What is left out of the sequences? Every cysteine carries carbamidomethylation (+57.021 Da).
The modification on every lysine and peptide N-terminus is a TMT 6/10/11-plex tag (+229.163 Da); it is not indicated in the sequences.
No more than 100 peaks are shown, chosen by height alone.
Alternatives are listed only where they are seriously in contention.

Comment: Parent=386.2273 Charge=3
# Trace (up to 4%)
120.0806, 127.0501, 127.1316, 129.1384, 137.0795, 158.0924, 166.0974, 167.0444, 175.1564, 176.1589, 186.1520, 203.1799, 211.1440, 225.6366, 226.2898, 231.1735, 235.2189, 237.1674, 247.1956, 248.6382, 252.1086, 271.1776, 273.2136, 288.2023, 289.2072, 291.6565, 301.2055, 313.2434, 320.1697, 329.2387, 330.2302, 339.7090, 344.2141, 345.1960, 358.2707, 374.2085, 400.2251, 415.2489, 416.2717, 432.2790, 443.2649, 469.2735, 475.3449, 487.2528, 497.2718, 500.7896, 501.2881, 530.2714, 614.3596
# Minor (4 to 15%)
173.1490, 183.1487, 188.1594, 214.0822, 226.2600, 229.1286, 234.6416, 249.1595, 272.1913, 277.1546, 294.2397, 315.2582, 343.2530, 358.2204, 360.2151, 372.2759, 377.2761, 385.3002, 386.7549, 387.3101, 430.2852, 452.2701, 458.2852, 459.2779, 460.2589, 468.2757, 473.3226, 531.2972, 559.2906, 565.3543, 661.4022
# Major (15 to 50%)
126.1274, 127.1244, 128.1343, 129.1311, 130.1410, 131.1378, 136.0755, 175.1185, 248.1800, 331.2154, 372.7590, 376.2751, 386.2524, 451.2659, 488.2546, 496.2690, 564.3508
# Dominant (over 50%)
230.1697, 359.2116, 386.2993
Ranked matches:
1. EHPLYLR [very high]
PTMs: only the fixed ones | Calculated monoisotopic mass: 1155.6603 Da | Backbone bonds with an ion: 6 of 6 | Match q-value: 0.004 | Protein: Ras association domain-containing protein 3 (RASSF3, Q86WH2) | Residues: 162-168 | Order not fixed by the main ion series: none
Peak assignments: 126.1274 reporter; 127.1244 reporter; 127.1316 reporter; 128.1343 reporter; 129.1311 reporter; 129.1384 reporter; 130.1410 reporter; 131.1378 reporter; 136.0755 Imm-Y; 137.0795 Imm-Y iso1; 158.0924 y1-17; 175.1185 y1; 230.1697 intact tag; 231.1735 intact tag iso1; 248.6382 b2(2+); 271.1776 y2-17; 288.2023 y2; 331.2154 a1; 359.2116 b1; 360.2151 b1 iso1; 374.2085 int. PLY; 451.2659 y3; 452.2701 y3 iso1; 468.2757 a2; 496.2690 b2; 497.2718 b2 iso1; 564.3508 y4; 565.3543 y4 iso1; 661.4022 y5

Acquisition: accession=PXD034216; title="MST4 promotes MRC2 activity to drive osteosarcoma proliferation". organism=Homo sapiens. The study examines how the kinase MST4 drives osteosarcoma cell proliferation. SaOS-2 osteosarcoma cells overexpressing MST4 were compared with empty-vector control cells (three dish replicates each) by TMT-labelled quantitative proteomics, with follow-up PRM validation and siRNA knockdown of candidate proteins. Sample conditions: strain: SaOS-2; material: osteosarcoma cells; tmt mix: MST4 overexpression and empty vector control, three replicates each. Protease: trypsin. Instrument: Orbitrap Fusion; fragmentation: HCD.